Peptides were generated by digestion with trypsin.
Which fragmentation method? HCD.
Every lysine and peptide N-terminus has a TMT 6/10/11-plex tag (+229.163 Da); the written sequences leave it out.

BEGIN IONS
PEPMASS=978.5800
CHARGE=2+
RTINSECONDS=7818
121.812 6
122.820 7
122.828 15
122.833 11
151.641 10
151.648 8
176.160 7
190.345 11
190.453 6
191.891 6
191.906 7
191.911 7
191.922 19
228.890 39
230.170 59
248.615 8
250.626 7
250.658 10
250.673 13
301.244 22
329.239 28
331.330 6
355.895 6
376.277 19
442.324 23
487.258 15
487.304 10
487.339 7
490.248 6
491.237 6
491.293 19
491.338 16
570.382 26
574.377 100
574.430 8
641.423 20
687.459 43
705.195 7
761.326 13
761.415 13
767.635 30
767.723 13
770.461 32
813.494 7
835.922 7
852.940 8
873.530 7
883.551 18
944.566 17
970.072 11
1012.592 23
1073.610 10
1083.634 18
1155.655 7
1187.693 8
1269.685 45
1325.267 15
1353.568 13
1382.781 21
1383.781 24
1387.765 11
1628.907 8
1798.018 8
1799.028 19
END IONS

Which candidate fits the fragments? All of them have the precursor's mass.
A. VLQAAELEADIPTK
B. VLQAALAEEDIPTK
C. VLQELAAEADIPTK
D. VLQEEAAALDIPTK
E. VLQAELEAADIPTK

Option E. For the b and y ions, the match counts are 11 for A, 9 for B, 12 for C, 8 for D and 16 for E.

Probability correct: 0.99
Peak annotations: 376.277 [y1]; 574.377 [y3]; 687.459 [y4]; 873.530 [y6]; 944.566 [y7]; 1073.610 [y8]; 329.239 [b1]; 442.324 [b2]; 570.382 [b3]; 641.423 [b4]; 770.461 [b5]; 883.551 [b6]; 1012.592 [b7]; 1083.634 [b8]; 1269.685 [b10]; 1382.781 [b11]; 301.244 [a1]; 970.072 [precursor-NH3^2+]; 230.170 [whole tag]; 1383.781 [b11 isotope]